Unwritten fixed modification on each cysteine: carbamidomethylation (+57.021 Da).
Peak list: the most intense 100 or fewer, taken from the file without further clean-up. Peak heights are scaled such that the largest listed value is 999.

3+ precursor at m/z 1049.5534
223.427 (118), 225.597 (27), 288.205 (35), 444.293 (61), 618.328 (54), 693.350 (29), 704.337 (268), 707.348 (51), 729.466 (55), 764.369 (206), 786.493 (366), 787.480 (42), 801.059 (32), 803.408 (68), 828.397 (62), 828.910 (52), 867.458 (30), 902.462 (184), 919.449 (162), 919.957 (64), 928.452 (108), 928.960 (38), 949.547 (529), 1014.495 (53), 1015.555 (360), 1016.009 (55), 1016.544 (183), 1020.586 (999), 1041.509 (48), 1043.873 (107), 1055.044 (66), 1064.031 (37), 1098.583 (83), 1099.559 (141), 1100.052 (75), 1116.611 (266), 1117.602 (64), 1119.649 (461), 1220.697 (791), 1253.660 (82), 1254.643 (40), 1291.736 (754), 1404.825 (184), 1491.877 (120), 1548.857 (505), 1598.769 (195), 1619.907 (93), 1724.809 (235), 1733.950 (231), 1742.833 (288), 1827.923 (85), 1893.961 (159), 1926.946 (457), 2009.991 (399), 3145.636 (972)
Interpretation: LFRDGDVVLTHCNAGSLATVAYGTALGVIR
Match confidence: firm
Close rivals: n/a
Modifications: only the fixed ones | Intensity explained: 85% | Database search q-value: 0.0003 | Source protein: Putative methylthioribose-1-phosphate isomerase (mtnA, A0A060HVE8) | Position in protein: 153-182 | Residues the ladder does not order: L1-D6, T24-L26, G27-V28, I29-R30
Peak identities: y2 (288.205) | y4 (444.293) | y7 (729.466) | y8 (786.493) | y9 (949.547) | y10 (1020.586) | y11 (1119.649) | y12 (1220.697) | y13 (1291.736) | y14 (1404.825) | y15 (1491.877) | y16 (1548.857) | y17 (1619.907) | y18 (1733.950) | y19 (1893.961) | y20++ (1016.009) | b6 (704.337) | b7 (803.408) | b8 (902.462) | b9 (1015.555) | b10 (1116.611) | b11 (1253.660) | b12++ (707.348) | b13++ (764.369) | b14 (1598.769) | b15++ (828.397) | b16 (1742.833) | b17++ (928.452) | b18 (1926.946) | b19++ (1014.495) | b20++ (1064.031) | b21++ (1099.559) | b10-H2O (1098.583) | b11-H2O++ (618.328) | b16-H2O (1724.809) | b17-H2O++ (919.449) | b19-H2O (2009.991) | b20-H2O++ (1055.044) | precursor-NH3+++ (1043.873) | b17-H2O++ isotope (919.957) | b17++ isotope (928.960) | b21++ isotope (1100.052)

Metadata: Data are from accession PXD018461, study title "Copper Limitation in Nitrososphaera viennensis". Sample species: Nitrososphaera viennensis EN76. Peptides were generated by digestion with trypsin. Source instrument: Q Exactive Plus. Where isotope peaks gave a fragment's charge, it was converted to its singly charged m/z.